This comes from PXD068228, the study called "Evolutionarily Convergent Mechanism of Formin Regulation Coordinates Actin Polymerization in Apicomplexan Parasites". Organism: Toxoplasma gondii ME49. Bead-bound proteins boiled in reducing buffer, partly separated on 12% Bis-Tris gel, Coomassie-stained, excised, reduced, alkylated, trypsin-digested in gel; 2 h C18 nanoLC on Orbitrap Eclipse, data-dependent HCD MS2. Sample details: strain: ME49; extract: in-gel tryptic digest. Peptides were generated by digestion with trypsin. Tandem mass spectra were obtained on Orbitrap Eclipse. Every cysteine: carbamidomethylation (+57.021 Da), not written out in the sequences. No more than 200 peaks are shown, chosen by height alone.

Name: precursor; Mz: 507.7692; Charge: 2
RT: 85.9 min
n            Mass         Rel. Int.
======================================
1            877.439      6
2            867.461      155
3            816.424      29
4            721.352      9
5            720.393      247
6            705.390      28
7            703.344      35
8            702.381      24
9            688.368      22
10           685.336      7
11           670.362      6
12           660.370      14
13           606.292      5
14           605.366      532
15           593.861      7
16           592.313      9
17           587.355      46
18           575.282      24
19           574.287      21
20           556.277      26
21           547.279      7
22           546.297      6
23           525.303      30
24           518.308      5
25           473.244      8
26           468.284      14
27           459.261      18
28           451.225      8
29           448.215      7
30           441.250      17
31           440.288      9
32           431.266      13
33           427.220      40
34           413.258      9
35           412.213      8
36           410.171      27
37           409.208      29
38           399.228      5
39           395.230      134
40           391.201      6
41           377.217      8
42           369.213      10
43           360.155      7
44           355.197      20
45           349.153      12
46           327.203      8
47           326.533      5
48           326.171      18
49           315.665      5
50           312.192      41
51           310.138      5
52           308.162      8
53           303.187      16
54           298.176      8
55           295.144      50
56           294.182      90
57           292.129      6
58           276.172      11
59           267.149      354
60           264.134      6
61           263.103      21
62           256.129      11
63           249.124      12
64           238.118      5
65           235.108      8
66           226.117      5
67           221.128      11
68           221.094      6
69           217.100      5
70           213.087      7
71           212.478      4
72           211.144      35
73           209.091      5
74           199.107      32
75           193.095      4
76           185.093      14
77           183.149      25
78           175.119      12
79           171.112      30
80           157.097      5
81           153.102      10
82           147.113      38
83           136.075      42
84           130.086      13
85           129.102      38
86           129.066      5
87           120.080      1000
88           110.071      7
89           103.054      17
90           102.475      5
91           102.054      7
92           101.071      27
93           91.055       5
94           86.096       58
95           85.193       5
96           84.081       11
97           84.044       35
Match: FFDPLTFK
Confidence in the match: near certain, 99%
Alternatives: none
Theoretical neutral mass: 1013.5222 Da | Explained intensity: 81% | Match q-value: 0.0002 | Measured neutral mass: 1013.524 Da
Assigned peaks: 120.080 [immonium F] | 605.366 [y5+] | 267.149 [a2+] | 720.393 [y6+] | 867.461 [y7+] | 395.230 [y3+] | 294.182 [y2+] | 86.096 [immonium L/I] | 295.144 [b2+] | 587.355 [y5-H2O+] | 312.192 [PLT internal] | 427.220 [DPLT internal] | 129.102 [y1-H2O+] | 147.113 [y1+] | 211.144 [PL internal] | 703.344 [b6-H2O+] | 410.171 [b3+] | 183.149 [PL-CO internal] | 702.381 [y6-H2O+] | 263.103 [FD internal] | 459.261 [PLTF internal] | 326.171 [DPL internal] | 303.187 [y5++] | 185.093 [DP-CO internal] | 130.086 [y1-NH3+] | 249.124 [TF internal] | 221.128 [TF-CO internal] | 84.081 [immonium K-NH3] | 276.172 [y2-H2O+] | 721.352 [b6+] | 377.217 [y3-H2O+] | 235.108 [FD-CO internal] | 473.244 [FDPL internal] | 360.155 [FDP internal] | 213.087 [DP internal]